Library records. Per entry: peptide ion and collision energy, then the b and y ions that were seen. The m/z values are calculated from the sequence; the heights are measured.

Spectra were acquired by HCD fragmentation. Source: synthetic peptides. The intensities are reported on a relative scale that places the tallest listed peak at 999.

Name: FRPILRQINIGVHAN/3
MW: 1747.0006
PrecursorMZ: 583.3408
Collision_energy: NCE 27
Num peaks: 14
133.061 132 y1
204.098 159 y2
304.177 65 b2
341.157 134 y3
392.253 52 b6 2+
497.247 20 y5
569.846 26 b9 2+
626.388 22 b10 2+
654.899 101 b11 2+
704.433 999 b12 2+
722.923 189 y13 2+
724.374 25 y7
772.962 387 b13 2+
808.481 58 b14 2+

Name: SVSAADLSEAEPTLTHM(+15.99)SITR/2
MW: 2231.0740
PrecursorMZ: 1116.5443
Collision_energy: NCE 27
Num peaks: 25
175.119 49 y1
187.108 25 b2
274.140 21 b3
276.167 38 y2
416.214 35 b5
476.283 29 y4
531.241 165 b6
623.318 43 y5
644.325 80 b7
760.377 247 y6
851.427 176 y15 2+
860.400 46 b9
861.425 173 y7
908.941 45 y16 2+
931.437 114 b10
944.459 99 y17 2+
979.978 40 y18 2+
1023.494 199 y19 2+
1060.479 197 b11
1075.556 83 y9
1172.609 999 y10
1301.652 268 y11
1372.689 245 y12
1501.732 107 y13
1588.764 175 y14

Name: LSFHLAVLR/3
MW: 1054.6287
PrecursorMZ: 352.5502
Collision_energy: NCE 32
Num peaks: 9
175.119 450 y1
288.203 73 y2
354.729 385 y6 2+
387.271 152 y3
428.264 67 y7 2+
458.309 879 y4
485.251 58 b4
571.393 999 y5
708.452 294 y6

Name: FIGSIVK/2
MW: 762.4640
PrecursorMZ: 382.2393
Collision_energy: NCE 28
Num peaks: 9
147.113 73 y1
246.181 159 y2
261.160 74 b2
308.705 4 y6 2+
318.181 5 b3
359.265 16 y3
446.297 19 y4
503.319 999 y5
616.403 262 y6

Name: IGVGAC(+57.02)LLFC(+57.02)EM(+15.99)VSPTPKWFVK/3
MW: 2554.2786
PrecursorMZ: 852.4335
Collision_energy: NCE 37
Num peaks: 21
147.113 438 y1
171.113 719 b2
197.128 150 y3 2+
246.181 303 y2
270.181 130 b3
327.203 127 b4
393.250 338 y3
398.240 109 b5
545.308 63 y9 2+
558.270 185 b6
579.329 535 y4
671.354 221 b7
707.424 70 y5
784.439 111 b8
804.477 999 y6
905.524 78 y7
931.507 110 b9
1002.577 779 y8
1089.609 757 y9
1188.678 206 y10
1464.755 84 y12